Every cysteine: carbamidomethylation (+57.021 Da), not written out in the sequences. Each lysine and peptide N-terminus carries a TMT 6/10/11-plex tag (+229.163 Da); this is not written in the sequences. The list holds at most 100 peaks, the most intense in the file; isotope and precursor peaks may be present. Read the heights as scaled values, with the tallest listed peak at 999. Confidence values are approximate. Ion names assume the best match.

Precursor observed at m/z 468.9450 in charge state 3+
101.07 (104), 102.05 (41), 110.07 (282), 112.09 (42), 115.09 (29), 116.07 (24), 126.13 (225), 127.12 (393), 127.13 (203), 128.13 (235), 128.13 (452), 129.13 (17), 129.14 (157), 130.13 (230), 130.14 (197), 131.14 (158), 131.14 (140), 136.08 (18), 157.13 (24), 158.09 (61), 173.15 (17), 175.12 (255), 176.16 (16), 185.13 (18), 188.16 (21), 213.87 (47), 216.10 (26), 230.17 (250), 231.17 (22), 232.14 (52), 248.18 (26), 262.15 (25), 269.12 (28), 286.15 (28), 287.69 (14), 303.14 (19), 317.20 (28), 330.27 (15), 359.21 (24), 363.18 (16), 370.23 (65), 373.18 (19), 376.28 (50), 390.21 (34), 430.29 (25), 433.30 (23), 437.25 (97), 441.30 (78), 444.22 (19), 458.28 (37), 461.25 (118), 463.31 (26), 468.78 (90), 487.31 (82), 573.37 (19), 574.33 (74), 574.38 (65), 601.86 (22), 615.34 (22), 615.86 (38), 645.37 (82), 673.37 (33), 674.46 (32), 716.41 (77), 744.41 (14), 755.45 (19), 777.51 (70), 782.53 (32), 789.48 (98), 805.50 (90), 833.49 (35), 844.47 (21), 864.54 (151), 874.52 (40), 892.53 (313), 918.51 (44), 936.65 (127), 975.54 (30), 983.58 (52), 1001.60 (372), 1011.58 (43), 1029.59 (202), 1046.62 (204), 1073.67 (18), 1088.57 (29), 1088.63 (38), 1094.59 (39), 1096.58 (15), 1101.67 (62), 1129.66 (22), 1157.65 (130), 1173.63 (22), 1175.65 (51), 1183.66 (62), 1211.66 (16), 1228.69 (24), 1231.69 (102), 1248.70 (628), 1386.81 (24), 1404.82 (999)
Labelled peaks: 1404.82 precursor; 128.13 reporter; 127.12 reporter; 175.12 y1; 230.17 intact tag; 128.13 reporter; 130.13 reporter; 126.13 reporter; 127.13 reporter; 130.14 reporter; 131.14 reporter; 129.14 reporter; 131.14 reporter; 789.48 y5; 487.31 b3; 1101.67 b7; 158.09 y1-17; 112.09 imm. R-17; 102.05 imm. E; 1088.63 y8; 615.86 b8^2; 673.37 b5; 975.54 y7; 317.20 b1; 286.15 y2-18; 430.29 b2; 231.17 intact tag isotope; 1073.67 a7; 129.13 reporter; 744.41 b6
Top candidate: SLGEGAKER
Estimated probability: 90%
Mods: only the fixed ones | Elemental formula: C54[13C]8H107N15[15N]2O19 | Theoretical neutral mass: 1403.8138 Da | Precursor mass error: -0.5 ppm | Explained intensity: 48% | Bonds covered: 8 of 8 | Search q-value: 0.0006 | Protein's organism: Homo sapiens | Residues the ladder does not order: none

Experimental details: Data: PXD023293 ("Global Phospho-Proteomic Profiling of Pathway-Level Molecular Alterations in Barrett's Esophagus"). The sample analysed here came from Homo sapiens. Sample details: material: esophageal biopsy; multiplexed: Barrett's esophagus, paired adjacent normal and non-Barrett's control biopsies. The digesting enzyme was trypsin. The peptides were measured on Q Exactive HF-X. Fragment peaks have been charge-reduced to 1+ wherever their charge could be determined.